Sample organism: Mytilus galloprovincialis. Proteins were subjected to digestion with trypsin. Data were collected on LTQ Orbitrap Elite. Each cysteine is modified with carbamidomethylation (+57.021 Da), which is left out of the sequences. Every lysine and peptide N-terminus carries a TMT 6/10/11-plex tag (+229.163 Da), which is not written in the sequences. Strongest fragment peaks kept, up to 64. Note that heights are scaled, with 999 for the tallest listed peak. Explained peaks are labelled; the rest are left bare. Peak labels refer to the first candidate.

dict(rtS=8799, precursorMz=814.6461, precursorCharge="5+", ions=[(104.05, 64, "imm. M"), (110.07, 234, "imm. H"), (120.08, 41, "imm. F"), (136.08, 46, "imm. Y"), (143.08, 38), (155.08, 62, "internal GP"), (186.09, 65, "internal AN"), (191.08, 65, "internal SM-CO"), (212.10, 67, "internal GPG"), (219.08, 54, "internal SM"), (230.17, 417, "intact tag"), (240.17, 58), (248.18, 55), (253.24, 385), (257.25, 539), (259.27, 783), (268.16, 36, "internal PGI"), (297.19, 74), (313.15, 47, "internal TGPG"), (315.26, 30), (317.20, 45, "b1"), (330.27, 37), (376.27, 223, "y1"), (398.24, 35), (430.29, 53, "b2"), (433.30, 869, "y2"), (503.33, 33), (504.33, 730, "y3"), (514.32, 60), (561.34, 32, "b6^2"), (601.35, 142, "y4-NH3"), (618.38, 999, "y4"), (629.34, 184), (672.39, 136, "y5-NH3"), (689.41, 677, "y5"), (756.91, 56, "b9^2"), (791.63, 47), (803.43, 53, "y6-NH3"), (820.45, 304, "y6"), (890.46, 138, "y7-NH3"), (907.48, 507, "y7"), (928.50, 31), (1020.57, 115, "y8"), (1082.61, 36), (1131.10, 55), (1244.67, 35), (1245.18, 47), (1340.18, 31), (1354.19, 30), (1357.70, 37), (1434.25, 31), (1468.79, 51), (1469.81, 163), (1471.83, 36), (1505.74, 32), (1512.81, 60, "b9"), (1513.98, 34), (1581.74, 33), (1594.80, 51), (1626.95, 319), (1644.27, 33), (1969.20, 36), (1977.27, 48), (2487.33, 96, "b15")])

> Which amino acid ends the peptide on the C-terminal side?
Lysine (K)

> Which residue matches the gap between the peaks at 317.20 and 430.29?
The difference is 113.09, which corresponds to leucine or isoleucine (L/I), residue mass 113.08.

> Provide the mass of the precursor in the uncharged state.
Using (m/z − 1.00728) × 5, the mass is 4068.194 Da.

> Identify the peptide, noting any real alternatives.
{"SIYGNKFEDENFKLNHTGPGILSMANAGK": "high, 99%"}

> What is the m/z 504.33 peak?
It is y3 at m/z 504.33: the last 3 residues (AGK), charge 1+.